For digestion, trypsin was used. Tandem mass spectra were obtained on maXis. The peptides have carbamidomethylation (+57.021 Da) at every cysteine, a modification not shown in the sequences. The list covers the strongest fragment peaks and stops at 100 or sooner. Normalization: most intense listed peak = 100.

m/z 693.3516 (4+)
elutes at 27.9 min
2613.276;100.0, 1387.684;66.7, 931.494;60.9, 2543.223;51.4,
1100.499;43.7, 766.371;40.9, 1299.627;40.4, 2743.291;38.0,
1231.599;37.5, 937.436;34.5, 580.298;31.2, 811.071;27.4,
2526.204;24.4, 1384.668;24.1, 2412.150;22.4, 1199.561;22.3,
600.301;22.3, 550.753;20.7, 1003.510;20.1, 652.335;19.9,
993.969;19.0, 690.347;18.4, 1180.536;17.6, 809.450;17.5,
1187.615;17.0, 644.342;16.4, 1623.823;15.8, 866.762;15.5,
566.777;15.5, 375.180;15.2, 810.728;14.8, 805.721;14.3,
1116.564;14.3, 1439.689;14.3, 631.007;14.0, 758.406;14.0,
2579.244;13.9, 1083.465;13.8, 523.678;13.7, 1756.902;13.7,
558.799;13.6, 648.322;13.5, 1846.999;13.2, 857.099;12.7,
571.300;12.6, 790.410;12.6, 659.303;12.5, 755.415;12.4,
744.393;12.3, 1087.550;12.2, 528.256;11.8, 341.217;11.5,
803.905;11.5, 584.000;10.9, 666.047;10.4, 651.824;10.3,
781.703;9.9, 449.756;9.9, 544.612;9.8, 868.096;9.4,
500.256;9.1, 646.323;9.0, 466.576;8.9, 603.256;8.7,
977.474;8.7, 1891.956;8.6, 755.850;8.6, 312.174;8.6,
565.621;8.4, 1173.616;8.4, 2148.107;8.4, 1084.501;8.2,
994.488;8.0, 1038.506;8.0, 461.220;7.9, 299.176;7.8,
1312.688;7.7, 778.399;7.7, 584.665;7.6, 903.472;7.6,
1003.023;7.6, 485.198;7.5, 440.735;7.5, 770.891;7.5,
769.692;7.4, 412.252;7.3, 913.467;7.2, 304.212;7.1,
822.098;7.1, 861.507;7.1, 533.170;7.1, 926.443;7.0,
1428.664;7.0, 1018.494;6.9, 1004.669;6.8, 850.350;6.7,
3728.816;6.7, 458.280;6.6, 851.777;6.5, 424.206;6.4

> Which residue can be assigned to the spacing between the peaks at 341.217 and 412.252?
Observed 71.035, residue mass 71.037, matched to alanine (A).

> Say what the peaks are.
y2 +HR (312.174); y5 +NGP (580.298); y6 +W (766.371); y8 +GN (937.436); y9 +Y (1100.499); y9++ (550.753); y10 +V (1199.561); y15+++ (571.300); y21+++ (810.728); y22 +L (2543.223); b4 (341.217); b5 +A (412.252); b11 (1116.564); b18+++ (631.007); b19++ +N (1003.023); y6-NH3++ (375.180); y9-NH3 (1083.465); y11-NH3++ (648.322); y21-H2O (2412.150); y22-NH3 (2526.204); b19-NH3++ (994.488); b20-NH3++ (1087.550); b24-NH3 (2579.244)

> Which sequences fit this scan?
GVALADFNRDGKVDIVYGNWNGPHR - 0.99

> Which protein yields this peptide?
Cartilage acidic protein 1 (CRTAC1, Q9NQ79), residues 294 to 318.